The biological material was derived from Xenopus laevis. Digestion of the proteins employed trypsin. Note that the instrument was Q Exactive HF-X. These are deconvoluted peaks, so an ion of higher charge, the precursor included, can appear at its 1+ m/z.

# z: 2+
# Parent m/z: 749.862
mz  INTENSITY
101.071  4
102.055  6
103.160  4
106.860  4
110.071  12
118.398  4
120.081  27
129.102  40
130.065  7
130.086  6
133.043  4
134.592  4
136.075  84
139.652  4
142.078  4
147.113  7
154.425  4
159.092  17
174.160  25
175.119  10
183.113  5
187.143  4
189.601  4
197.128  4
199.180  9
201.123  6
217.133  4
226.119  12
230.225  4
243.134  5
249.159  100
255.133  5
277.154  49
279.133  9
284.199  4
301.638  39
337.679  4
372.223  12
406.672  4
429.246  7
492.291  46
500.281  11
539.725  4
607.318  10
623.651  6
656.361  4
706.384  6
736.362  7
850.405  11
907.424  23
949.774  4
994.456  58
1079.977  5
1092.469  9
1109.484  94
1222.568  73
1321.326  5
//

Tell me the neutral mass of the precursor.
A neutral mass of 1497.709 Da follows from (m/z − 1.00728) × 2.

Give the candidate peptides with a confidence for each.
YLIDSGNEDGLFR
Estimated confidence: 99%
Could also be: none

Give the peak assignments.
y1: 175.12
y4: 492.29
y5: 607.32
y6: 736.36
y7: 850.41
y8: 907.42
y9: 994.46
y10: 1109.48
y11: 1222.57
b2: 277.15
a2: 249.16
imm E: 102.06
imm F: 120.08
imm Y: 136.08

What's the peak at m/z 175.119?
The identity of the m/z 175.119 peak is y1: the last residue (R), charge 1+.

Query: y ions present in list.
y1, y4, y5, y6, y7, y8, y9, y10 and y11.

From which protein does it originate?
Fibrillin-1 (fbn1.L, A0A1L8H0J8), residues 2805 to 2817 (not unique: other genes encoding it, 1).

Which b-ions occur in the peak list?
b2.